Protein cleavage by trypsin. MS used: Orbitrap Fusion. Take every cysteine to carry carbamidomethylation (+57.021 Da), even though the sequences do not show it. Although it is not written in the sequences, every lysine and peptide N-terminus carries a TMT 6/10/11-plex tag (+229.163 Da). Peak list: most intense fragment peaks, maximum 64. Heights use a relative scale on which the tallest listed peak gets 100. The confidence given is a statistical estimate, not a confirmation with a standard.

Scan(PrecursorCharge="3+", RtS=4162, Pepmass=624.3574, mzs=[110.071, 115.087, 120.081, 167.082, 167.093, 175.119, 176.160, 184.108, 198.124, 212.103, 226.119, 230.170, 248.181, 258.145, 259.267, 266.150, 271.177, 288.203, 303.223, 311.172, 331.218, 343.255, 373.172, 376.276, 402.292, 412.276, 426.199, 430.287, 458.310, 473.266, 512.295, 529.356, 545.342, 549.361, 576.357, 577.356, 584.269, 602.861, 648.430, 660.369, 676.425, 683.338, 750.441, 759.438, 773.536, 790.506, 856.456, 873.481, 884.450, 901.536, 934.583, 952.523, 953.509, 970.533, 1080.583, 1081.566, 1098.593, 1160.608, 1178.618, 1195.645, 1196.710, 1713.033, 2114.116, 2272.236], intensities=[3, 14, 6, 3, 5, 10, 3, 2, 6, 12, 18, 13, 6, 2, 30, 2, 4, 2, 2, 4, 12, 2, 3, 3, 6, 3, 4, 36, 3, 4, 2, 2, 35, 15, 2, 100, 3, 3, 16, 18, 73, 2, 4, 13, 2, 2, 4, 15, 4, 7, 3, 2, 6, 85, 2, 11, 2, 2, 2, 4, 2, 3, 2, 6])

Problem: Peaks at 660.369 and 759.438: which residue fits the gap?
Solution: The gap comes to 99.069. The residue that fits is valine (V), residue mass 99.068.

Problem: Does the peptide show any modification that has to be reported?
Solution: No, there is none to report.

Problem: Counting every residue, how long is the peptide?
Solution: Peptide length = 15 residues.

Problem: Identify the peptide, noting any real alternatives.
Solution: TVFVPQPNVDSAVIR
Probability correct: 0.99
Other possibilities: none

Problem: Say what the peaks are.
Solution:
  120.081 F immonium
  175.119 y1
  184.108 internal PN-CO
  198.124 internal PQ-CO
  212.103 internal PN
  226.119 internal PQ
  230.170 whole tag
  258.145 internal SAV
  271.177 y2-NH3
  288.203 y2
  303.223 a1
  311.172 internal PNV
  331.218 b1
  373.172 internal VDSA
  402.292 a2
  412.276 b2-H2O
  426.199 internal PNVD
  430.287 b2
  458.310 y4
  545.342 y5
  549.361 a3
  577.356 b3
  584.269 internal PNVDSA
  648.430 a4
  660.369 y6
  676.425 b4
  759.438 y7
  856.456 y8-NH3
  873.481 y8
  901.536 b6
  952.523 y9-H2O
  953.509 y9-NH3
  970.533 y9
  1080.583 y10-H2O
  1081.566 y10-NH3
  1098.593 y10
  1178.618 y11-NH3
  1195.645 y11

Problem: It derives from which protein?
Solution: Ribosomal RNA small subunit methyltransferase A (rsmA, P37468), residues 193 to 207.

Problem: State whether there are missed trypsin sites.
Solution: Missed cleavages: none.

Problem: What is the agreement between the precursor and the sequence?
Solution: Using the theoretical m/z of 624.3578, one obtains an error of -0.6 ppm.

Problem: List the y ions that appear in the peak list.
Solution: y1, y2, y4, y5, y6, y7, y8, y9, y10 and y11.